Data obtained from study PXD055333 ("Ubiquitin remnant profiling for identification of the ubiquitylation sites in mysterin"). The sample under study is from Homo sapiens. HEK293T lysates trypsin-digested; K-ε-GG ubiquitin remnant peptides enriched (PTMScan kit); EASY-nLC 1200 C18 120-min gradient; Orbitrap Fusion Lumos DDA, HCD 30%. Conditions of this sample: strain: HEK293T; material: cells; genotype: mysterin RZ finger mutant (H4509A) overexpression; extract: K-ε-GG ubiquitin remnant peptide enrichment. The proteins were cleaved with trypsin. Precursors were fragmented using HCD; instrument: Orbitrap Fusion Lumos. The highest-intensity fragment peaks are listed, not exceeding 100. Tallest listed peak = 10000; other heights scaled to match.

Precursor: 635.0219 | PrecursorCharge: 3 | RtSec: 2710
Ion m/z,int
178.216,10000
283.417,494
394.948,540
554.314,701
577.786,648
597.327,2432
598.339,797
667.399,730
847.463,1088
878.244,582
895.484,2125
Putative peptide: IPQDRPTSEVLLK[+114.0429]HR
Chance of being right: 60%
Neutral mass: 1902.044 Da
Peaks accounted for:
554.314 → y3
667.399 → y4
895.484 → y14^2
597.327 → y14^3